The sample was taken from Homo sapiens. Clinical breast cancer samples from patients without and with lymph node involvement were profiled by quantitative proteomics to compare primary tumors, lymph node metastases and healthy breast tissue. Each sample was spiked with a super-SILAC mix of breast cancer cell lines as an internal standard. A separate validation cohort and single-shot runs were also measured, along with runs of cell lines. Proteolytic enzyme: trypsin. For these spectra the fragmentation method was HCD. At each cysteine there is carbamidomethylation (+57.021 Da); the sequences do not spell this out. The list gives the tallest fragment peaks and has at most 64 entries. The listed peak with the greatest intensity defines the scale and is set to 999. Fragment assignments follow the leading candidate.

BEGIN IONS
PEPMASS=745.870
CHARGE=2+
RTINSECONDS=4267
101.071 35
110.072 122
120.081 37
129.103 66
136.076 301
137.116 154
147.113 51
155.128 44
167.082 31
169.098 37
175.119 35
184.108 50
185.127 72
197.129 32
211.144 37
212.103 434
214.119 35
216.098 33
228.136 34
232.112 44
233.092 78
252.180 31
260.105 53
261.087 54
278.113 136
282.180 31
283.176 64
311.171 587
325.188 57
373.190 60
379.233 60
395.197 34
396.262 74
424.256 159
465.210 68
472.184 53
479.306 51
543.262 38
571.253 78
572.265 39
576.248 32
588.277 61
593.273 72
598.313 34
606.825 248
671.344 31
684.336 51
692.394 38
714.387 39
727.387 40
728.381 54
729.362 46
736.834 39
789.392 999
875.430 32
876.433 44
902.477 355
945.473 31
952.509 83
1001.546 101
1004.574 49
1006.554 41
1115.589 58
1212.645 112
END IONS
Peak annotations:
y1	147.113
y4	465.210
y5	593.273
y7	789.392
y7^2+	395.197
y8	902.477
y9	1001.546
y10	1115.589
y11	1212.645
y11^2+	606.825
b2	278.113
b5	588.277
y1-H2O	129.103
y5-NH3	576.248
y11-NH3^2+	598.313
b2-H2O	260.105
b2-NH3	261.087
b4-NH3	472.184
b5-NH3	571.253
b6-NH3	684.336
int(NP-CO)	184.108
int(PV)	197.129
int(LP)	211.144
int(NP)	212.103
int(NV)	214.119
int(VQ)	228.136
int(PNV)	311.171
int(PVQ)	325.188
int(PNVL)	424.256
imm Q	101.071
imm Y	136.076
Proposed peptide: YNPNVLPVQCTGK picked at isotope +1 [fairly high]
Monoisotopic mass: 1488.7395 Da | Share of listed intensity explained: 72% | Bond coverage: 8 of 12 | Neutral mass: 1489.725 Da (M+1 peak) | Residues whose order the peaks leave open: Y1-N2, P7-V8, C10-G12